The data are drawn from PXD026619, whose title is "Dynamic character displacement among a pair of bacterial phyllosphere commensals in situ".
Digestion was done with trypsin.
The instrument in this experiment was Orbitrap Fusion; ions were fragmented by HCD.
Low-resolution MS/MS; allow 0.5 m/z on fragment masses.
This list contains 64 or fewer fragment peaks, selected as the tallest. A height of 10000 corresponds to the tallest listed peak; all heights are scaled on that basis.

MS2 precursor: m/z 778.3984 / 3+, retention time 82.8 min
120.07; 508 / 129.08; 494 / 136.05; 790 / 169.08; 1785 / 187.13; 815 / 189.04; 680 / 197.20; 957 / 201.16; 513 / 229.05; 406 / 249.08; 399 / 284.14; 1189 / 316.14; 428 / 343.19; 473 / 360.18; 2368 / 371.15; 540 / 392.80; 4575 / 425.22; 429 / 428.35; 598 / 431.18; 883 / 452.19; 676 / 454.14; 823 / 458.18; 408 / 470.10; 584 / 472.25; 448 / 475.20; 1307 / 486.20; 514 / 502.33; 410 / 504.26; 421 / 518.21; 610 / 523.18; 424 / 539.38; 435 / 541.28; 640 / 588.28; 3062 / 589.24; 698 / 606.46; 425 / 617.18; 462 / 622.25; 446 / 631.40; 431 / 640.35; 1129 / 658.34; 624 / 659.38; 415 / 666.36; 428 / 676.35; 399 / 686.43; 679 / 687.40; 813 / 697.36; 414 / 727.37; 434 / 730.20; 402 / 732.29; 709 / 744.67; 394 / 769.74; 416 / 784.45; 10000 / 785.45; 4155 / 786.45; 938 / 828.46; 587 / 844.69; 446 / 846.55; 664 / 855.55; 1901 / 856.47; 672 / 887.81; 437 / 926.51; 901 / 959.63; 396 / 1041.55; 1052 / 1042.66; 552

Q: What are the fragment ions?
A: 360.18 is y3 +QGR | 475.20 is y4 +D | 588.28 is y5 +I | 687.40 is y6 +V | 784.45 is y7 +P | 392.80 is y7++ | 855.55 is y8 +A | 926.51 is y9 +A | 1041.55 is y10 +D | 189.04 is b2 +TS | 676.35 is b7 | 343.19 is y3-NH3 | 458.18 is y4-NH3 | 284.14 is b3-H2O | 371.15 is b4-H2O | 472.25 is b5-H2O | 658.34 is b7-H2O | 589.24 is y5 13C | 785.45 is y7 13C | 856.47 is y8 13C

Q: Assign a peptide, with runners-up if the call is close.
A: TSISTSVSTLSDIDAAPVIDQGR
Chance of being right: 0.99

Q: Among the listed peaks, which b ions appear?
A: b2 and b7.

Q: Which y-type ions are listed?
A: y3, y4, y5, y6, y7, y8, y9 and y10.

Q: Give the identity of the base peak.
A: The annotation at m/z 784.45 is y7, which stands for the last 7 residues (PVIDQGR), charge 1+.

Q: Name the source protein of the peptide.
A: Pyrrolo-quinoline quinone (NS319_03015, A0A147I4I1, Sphingomonas sanguinis), residues 276 to 298; number of other genes with the same peptide: 4.